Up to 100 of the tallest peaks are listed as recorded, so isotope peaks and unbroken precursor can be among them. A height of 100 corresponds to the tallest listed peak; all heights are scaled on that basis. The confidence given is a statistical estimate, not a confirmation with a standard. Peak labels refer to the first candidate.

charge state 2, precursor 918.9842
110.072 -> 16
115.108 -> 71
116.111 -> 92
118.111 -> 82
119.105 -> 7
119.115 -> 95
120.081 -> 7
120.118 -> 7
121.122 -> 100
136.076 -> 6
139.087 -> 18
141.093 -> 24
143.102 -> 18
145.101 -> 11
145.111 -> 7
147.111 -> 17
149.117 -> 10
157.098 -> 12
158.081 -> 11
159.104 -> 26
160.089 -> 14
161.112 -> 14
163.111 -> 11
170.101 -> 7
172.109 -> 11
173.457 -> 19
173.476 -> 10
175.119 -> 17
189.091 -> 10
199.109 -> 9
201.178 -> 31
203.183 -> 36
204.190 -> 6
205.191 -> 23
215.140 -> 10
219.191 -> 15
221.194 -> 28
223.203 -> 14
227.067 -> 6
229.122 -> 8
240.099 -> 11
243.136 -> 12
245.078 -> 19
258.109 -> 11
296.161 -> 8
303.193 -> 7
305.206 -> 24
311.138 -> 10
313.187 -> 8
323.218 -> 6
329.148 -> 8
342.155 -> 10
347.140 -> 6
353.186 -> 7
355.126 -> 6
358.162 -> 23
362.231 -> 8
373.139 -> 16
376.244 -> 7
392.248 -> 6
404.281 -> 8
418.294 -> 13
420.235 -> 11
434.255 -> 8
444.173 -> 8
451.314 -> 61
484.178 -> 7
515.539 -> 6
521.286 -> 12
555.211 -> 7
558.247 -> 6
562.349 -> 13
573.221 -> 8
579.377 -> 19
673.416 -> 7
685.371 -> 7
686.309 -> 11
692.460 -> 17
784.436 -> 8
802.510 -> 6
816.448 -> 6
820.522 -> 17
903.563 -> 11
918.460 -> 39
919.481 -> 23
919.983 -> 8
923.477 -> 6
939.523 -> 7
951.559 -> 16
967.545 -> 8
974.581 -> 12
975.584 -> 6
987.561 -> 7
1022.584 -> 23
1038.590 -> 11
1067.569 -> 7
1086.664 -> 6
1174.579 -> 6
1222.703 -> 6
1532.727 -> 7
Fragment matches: 451.314: y1, 579.377: y2, 692.460: y3, 820.522: y4, 967.545: y5, 1038.590: y6, 1222.703: y8, 243.136: b2, 358.162: b3, 686.309: b6, 562.349: y2-NH3, 802.510: y4-H2O, 903.563: y5-CH4SO, 215.140: a2, 115.108: reporter, 116.111: reporter, 118.111: reporter, 119.105: reporter, 119.115: reporter, 120.118: reporter, 121.122: reporter
Best candidate: IEDEQALAM(ox)QLQK(itraq8) (99%)
Chemical formula: C71[13C]7H133N20[15N]O27S; Monoisotopic mass: 1835.9606 Da; Precursor error: -3.7 ppm; Explained intensity: 42%; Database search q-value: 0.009; Neutral mass: 1835.954 Da; Order not shown by the fragments: I1-E2, E4-Q5

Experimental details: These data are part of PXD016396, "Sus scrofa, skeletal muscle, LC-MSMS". Organism of origin: Sus scrofa domesticus. Recorded for this sample: run type: fraction series; strain: Duroc x Landrace x Large White crossbred; material: longissimus dorsi skeletal muscle; multiplexed diets: control (1.31% lysine), lysine deficiency (0.83% lysine), lysine rescue, pooled reference; fraction: 8. The proteins had been digested by trypsin. Measured on Orbitrap Fusion (HCD).